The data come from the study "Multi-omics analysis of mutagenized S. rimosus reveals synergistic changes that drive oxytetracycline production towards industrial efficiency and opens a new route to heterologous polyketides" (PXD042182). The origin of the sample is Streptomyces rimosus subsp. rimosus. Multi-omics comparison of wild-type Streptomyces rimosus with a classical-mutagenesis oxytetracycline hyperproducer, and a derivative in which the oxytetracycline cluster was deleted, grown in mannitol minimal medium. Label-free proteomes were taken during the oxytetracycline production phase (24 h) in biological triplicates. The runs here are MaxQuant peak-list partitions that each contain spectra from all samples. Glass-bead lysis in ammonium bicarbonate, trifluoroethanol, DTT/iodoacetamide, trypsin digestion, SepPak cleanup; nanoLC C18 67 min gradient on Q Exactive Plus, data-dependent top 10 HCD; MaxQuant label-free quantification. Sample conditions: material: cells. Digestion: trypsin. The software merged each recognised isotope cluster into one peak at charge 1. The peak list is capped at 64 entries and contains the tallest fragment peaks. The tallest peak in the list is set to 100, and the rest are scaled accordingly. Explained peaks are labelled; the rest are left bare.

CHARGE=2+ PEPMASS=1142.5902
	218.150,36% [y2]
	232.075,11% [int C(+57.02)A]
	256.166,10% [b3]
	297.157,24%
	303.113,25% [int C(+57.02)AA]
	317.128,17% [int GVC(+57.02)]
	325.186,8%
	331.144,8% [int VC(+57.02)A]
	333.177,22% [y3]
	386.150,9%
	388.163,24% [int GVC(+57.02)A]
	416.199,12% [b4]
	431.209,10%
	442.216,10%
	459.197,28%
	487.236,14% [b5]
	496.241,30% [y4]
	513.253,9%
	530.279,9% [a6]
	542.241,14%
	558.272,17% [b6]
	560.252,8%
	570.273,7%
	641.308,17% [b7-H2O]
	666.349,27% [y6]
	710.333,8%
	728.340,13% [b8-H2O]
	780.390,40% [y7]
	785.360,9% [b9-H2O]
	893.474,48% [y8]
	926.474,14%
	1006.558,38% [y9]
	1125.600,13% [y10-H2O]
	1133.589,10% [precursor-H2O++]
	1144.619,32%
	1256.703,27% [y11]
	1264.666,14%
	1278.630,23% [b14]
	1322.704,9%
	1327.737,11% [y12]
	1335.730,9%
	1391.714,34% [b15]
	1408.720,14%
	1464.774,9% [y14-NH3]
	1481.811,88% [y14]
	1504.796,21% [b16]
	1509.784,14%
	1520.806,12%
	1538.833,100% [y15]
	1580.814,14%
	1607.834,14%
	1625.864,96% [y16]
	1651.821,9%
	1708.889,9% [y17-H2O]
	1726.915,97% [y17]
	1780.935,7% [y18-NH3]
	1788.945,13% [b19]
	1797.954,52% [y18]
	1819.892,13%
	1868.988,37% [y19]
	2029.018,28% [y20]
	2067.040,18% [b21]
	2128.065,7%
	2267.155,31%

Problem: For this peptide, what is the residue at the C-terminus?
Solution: It is lysine (K).

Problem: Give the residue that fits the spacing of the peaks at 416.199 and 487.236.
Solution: The gap is 71.037, which matches alanine (A), residue mass 71.037.

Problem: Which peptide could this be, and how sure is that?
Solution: VGVC(+57.02)AATSGPGAIHLLNGLYDAK (prob. 99%)

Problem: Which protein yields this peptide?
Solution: Thiamine pyrophosphate-containing protein YdaP (ydaP, A0ABY3YWH3), residues 68 to 90.

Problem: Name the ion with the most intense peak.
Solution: The ion at m/z 1538.833 is y15, corresponding to the last 15 residues (GPGAIHLLNGLYDAK), charge 1+.